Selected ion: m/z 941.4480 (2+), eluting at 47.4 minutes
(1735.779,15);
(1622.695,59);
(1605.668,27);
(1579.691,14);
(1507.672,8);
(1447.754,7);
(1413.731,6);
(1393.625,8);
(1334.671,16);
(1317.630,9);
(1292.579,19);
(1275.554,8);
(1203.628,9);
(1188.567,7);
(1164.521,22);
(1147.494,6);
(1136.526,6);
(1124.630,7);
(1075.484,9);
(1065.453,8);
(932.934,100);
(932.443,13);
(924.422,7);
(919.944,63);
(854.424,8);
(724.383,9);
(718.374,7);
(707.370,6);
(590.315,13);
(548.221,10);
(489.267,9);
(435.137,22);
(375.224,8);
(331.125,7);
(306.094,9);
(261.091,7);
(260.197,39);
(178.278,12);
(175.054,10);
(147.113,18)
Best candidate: [Carbamyl]-MMEIMTREVQTNDLK
ID confidence: very likely
Next best: nothing close
PTMs: carbamylation on the N-terminus
Molecular formula: C76H132N22O27S3
Calculated mass: 1880.8794 Da
Explained intensity: 78%
Bond coverage: 12 of 14
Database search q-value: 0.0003
Observed mass: 1880.881 Da
Stretches of unproven order: T6-E8
Peak labels: 147.113 = y1, 260.197 = y2, 375.224 = y3, 489.267 = y4, 590.315 = y5, 718.374 = y6, 1203.628 = y10, 1334.671 = y11, 1447.754 = y12, 724.383 = y12^2, 854.424 = y14^2, 175.054 = b1, 306.094 = b2, 435.137 = b3, 548.221 = b4, 1065.453 = b8, 1164.521 = b9, 1292.579 = b10, 1393.625 = b11, 1507.672 = b12, 1622.695 = b13, 1735.779 = b14, 1147.494 = b9-NH3, 1275.554 = b10-NH3, 1605.668 = b13-NH3, 1136.526 = a9, 932.443 = parent-H2O^2, 932.934 = parent-NH3^2, 261.091 = internal ME, 331.125 = internal TND

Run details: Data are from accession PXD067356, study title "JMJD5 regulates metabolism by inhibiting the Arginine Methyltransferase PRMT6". The study covers Homo sapiens and Mus musculus. PAC digest on HILIC beads (KingFisher) with trypsin; nanoLC on 25 cm Aurora C18 column, 70 min gradient; Orbitrap Fusion Lumos, DIA mode (45 windows). Sample conditions: genotype: JMJD5 catalytically dead mutant. Protease for the digest: trypsin. The spectra come from Orbitrap Fusion Lumos, and fragmentation was by HCD.